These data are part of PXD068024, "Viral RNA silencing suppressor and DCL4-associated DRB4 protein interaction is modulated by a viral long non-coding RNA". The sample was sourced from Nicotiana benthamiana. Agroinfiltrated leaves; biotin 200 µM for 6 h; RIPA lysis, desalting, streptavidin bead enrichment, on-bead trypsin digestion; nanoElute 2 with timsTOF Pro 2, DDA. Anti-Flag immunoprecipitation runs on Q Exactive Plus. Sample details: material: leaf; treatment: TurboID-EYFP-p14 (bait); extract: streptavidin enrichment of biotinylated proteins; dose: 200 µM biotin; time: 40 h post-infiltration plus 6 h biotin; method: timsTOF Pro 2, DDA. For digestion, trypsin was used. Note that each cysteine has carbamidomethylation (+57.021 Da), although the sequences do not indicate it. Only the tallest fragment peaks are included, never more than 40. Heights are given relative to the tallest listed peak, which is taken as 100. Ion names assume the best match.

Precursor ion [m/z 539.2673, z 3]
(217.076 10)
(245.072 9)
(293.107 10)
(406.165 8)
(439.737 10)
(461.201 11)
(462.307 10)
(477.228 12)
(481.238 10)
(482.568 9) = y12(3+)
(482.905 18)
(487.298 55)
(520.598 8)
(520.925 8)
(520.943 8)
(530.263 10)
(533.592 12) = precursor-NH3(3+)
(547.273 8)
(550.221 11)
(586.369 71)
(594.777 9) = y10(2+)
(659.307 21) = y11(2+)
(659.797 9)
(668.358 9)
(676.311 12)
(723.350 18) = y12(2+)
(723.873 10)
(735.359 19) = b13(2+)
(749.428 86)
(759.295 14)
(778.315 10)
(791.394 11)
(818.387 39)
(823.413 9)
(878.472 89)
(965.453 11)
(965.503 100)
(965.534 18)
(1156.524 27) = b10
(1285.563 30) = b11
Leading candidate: GLKEDFEEHAELAK, 90%
Mods: none; Formula: C71H110N18O25; Mass error: -5.5 ppm; Explained intensity: 17%; Bonds covered: 6 of 13; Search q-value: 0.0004